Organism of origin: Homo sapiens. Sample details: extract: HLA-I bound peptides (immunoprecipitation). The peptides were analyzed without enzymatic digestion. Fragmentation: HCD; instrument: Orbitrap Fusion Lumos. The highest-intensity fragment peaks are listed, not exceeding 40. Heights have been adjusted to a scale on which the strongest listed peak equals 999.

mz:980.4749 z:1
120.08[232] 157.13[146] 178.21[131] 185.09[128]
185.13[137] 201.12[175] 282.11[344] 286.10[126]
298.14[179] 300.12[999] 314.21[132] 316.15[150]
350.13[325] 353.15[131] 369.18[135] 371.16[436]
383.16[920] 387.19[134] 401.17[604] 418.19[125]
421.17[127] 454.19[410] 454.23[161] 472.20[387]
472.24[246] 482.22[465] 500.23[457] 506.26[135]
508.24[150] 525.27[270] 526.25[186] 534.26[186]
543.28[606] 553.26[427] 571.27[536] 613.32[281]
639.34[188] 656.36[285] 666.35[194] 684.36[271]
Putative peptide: APSDTVLMF
Confidence in the match: firm
Lower-ranked matches: none found
Mods: none | Elemental formula: C44H69N9O14S | Monoisotopic mass: 979.4685 Da | Error: -0.9 ppm | Backbone bonds with an ion: 4 of 8 | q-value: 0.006 | Taxon: Homo sapiens
Assigned peaks:
* 300.12 = PSD internal
* 543.28 = a6
* 401.17 = PSDT internal
* 571.27 = b6
* 500.23 = PSDTV internal
* 371.16 = b4
* 553.26 = b6-H2O
* 454.19 = b5-H2O
* 472.20 = b5
* 282.11 = PSD-H2O internal
* 656.36 = a7
* 613.32 = PSDTVL internal
* 684.36 = b7
* 120.08 = imm. F
* 666.35 = b7-H2O
* 298.14 = DTV-H2O internal
* 316.15 = DTV internal
* 314.21 = TVL internal
* 353.15 = b4-H2O